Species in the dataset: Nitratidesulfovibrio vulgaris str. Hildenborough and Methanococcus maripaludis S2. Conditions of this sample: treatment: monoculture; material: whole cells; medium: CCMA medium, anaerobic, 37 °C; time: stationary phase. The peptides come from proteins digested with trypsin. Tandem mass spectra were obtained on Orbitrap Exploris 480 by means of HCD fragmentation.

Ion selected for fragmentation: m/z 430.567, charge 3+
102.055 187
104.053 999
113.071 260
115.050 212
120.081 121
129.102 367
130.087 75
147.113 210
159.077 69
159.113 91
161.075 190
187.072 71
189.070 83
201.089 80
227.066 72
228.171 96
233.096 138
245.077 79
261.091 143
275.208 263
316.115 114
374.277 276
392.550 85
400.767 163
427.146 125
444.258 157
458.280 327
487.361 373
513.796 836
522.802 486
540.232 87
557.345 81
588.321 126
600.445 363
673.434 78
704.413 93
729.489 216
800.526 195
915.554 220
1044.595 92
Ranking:
- GGMEDAELLVKK - 99%
PTMs: none | Calculated mass: 1288.6697 Da | Bonds covered: 10 of 11 | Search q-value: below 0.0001 | Protein's organism: Methanococcus maripaludis | Observed mass: 1288.679 Da | Order taken from the database: none
Peak labels: 102.06 [imm E] | 104.05 [imm M] | 115.05 [b2] | 129.10 [y1-H2O] | 130.09 [y1-NH3] | 147.11 [y1] | 159.08 [int. DA-CO] | 161.08 [int. GM-CO] | 187.07 [int. DA] | 189.07 [int. GM] | 201.09 [int. AE] | 227.07 [int. ED-H2O] | 228.17 [int. VK] | 233.10 [int. ME-CO] | 245.08 [int. ED] | 261.09 [int. ME] | 275.21 [y2] | 316.12 [int. EDA] | 374.28 [y3] | 392.55 [y10+++] | 400.77 [y7++] | 458.28 [y8++] | 487.36 [y4] | 513.80 [y9-H2O++] | 522.80 [y9++] | 588.32 [y10++] | 600.45 [y5] | 729.49 [y6] | 800.53 [y7] | 915.55 [y8] | 1044.60 [y9]